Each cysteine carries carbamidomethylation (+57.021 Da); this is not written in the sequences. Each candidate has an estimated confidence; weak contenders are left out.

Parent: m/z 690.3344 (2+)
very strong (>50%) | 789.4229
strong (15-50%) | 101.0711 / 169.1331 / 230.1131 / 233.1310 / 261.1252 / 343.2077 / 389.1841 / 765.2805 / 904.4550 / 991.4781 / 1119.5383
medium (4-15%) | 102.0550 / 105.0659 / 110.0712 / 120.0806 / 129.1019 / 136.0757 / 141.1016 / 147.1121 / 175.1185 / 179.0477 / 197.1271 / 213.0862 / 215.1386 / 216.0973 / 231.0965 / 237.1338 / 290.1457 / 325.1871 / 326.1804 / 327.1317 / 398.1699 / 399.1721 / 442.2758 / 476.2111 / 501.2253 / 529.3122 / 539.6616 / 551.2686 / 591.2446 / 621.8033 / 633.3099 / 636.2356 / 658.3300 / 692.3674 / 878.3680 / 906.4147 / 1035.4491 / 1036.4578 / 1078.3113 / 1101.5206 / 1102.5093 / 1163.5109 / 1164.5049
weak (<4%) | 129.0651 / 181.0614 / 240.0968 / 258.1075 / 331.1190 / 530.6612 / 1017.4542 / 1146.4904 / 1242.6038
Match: M[Oxidation]LQSDPYSVPAR
Assignment confidence: secure, 99%
Modifications: oxidation on M1; Molecular formula: C59H94N16O20S; Explained intensity: 59%; Protein match: Vinculin (VCL, P18206); Organism: Homo sapiens; Observed mass: 1378.654 Da
Ion assignments: 101.0711: immonium Q, 136.0757: immonium Y, 175.1185: y1, 197.1271: b2-CH4SO, 213.0862: DP internal, 216.0973: QS internal, 233.1310: a2, 261.1252: b2, 325.1871: b3-CH4SO, 326.1804: y3-NH3, 343.2077: y3, 389.1841: b3, 442.2758: y4, 476.2111: b4, 529.3122: y5, 551.2686: y10-H2O++, 591.2446: b5, 658.3300: parent-CH4SO++, 692.3674: y6, 789.4229: y7, 904.4550: y8, 991.4781: y9, 1101.5206: y10-H2O, 1102.5093: y10-NH3, 1119.5383: y10

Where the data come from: Origin (species): Homo sapiens. Sample conditions: fraction: 03. The fragments were produced by HCD.